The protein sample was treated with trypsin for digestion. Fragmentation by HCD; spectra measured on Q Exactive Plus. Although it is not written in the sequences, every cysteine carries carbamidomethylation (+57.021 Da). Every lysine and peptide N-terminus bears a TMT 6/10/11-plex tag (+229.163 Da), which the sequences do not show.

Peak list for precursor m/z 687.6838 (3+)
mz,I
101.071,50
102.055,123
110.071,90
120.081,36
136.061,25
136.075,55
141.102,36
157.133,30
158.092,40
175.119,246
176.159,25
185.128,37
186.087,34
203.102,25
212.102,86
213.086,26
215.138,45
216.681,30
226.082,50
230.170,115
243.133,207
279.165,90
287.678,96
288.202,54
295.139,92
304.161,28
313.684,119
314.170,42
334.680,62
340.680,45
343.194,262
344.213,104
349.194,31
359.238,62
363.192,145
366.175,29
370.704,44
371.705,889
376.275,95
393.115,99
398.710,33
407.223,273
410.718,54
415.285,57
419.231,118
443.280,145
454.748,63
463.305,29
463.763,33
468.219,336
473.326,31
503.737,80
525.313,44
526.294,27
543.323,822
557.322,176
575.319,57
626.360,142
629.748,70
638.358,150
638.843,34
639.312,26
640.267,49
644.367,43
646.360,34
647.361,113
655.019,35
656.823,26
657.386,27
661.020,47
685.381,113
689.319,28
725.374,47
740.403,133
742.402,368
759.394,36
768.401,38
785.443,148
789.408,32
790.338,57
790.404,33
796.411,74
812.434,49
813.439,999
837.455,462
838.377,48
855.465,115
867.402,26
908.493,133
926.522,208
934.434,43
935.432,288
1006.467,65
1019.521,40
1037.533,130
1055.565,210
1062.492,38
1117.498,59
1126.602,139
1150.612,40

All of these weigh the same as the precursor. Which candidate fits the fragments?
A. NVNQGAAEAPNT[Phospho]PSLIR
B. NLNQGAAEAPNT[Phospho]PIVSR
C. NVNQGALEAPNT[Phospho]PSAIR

C, peptide NVNQGALEAPNT[Phospho]PSAIR.

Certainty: high, 99%
Ions assigned: b6 813.44, y5 543.32, y8-H3PO4 837.46, b5 742.40, y8++ 468.22, y8 935.43, y1 175.12, b8 1055.57, b7 926.52, int. LE 243.13, b3 557.32, a6 785.44, b2 443.28, y6-H3PO4 626.36, b9 1126.60, y7-H3PO4 740.40, y9-H3PO4 908.49, y10-H3PO4 1037.53, imm E 102.06, y6-H3PO4++ 313.68, y8-H3PO4++ 419.23, intact tag 230.17, b4 685.38, b1 344.21, int. PNT[Phospho] 393.12, int. PN 212.10, y9++ 503.74, b6-NH3 796.41, y9 1006.47, y9-H3PO4++ 454.75, y3 359.24, y10-H2O 1117.50, a2 415.29, y2 288.20, imm Q 101.07, y7 838.38, b5-NH3 725.37, int. LE-CO 215.14, y7-H3PO4++ 370.70, y5-H2O 525.31, int. ALE 314.17, y11-H3PO4 1150.61, y1-NH3 158.09, int. AL 185.13, precursor-H3PO4+++ 655.02, int. QG 186.09, int. AL-CO 157.13, a4 657.39, y5-NH3 526.29